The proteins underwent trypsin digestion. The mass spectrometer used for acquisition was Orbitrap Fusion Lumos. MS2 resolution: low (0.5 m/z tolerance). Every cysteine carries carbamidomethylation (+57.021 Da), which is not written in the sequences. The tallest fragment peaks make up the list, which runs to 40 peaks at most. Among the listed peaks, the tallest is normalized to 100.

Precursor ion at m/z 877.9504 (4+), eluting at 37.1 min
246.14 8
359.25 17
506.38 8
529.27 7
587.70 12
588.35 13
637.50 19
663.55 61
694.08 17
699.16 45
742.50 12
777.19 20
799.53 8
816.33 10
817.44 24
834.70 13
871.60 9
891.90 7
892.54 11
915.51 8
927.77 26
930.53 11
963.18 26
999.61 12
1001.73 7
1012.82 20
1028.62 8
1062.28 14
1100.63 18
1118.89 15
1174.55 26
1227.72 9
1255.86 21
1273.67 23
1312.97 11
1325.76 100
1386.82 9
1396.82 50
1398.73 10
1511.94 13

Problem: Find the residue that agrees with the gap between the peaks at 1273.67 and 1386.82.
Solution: That is a gap of 113.15, so it matches leucine or isoleucine (L/I) (residue mass 113.08).

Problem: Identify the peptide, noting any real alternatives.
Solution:
#1 NMITGASQADNAVLVVAADDGVAPQTQEHVFLAR (90%)

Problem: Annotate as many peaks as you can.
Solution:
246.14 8 b2 or y2
359.25 17 b3 or y3
506.38 8 y4
529.27 7 n/a
587.70 12 n/a
588.35 13 b6
637.50 19 b13++
663.55 61 y11++
694.08 17 b14++
699.16 45 y12++
742.50 12 y6
777.19 20 y14++
799.53 8 n/a
816.33 10 n/a
817.44 24 n/a
834.70 13 y15++
871.60 9 y7
891.90 7 y16++
892.54 11 n/a
915.51 8 n/a
927.77 26 y17++
930.53 11 n/a
963.18 26 y18++
999.61 12 y8
1001.73 7 n/a
1012.82 20 y19++
1028.62 8 n/a
1062.28 14 y20++
1100.63 18 y9
1118.89 15 y21++
1174.55 26 b12
1227.72 9 n/a
1255.86 21 b26++
1273.67 23 b13
1312.97 11 n/a
1325.76 100 y11
1386.82 9 b14
1396.82 50 y12
1398.73 10 n/a
1511.94 13 n/a

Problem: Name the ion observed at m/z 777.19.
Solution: The ion y14++ gives the peak at m/z 777.19; it corresponds to the last 14 residues (GVAPQTQEHVFLAR), charge 2+.

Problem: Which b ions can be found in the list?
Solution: b6, b12, b13, b14 and b26.

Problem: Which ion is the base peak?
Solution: The ion y11 gives the peak at m/z 1325.76; it corresponds to the last 11 residues (PQTQEHVFLAR), charge 1+.

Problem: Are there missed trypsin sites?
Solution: Zero missed sites.